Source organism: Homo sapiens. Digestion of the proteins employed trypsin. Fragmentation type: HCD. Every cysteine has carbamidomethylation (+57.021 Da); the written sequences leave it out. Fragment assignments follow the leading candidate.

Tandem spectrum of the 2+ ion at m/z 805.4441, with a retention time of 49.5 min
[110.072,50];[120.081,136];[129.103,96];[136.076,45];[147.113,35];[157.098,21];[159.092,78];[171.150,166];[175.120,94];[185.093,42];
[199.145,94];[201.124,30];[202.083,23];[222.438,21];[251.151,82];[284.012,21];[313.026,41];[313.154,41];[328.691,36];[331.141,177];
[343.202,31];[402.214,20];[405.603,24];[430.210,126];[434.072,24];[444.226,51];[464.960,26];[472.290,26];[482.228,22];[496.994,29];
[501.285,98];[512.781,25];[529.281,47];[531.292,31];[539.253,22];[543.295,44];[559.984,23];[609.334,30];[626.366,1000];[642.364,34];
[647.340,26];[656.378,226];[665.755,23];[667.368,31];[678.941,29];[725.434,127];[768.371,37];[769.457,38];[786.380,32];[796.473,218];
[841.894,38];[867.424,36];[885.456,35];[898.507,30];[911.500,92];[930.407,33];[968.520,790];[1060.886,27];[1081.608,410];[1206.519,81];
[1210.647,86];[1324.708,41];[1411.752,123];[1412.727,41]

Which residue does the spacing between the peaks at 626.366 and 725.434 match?
The residue matching the gap of 99.068 is valine (V), residue mass 99.068.

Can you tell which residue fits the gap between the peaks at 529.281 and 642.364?
The spacing comes out at 113.083. That corresponds to leucine or isoleucine (L/I), residue mass 113.084.

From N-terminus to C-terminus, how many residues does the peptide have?
It has 16 residues.

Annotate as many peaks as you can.
159.092: imm(W)
171.150: a2
175.120: y1
199.145: b2
201.124: VT internal
331.141: SGW internal
343.202: b4
430.210: VSGW internal
444.226: SGWL internal
472.290: y4
501.285: a5
529.281: b5
609.334: y6-NH3
626.366: y6
642.364: b6
725.434: y7
796.473: y8
885.456: b9
911.500: y9
968.520: y10
1081.608: y11
1324.708: y13
1411.752: y14

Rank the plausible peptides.
VVSGWLGDAVPGPVTR
Reliability: 99%
Other contenders: n/a

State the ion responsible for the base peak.
The peak at m/z 626.366 is the ion y6, which here means the last 6 residues (PGPVTR), charge 1+.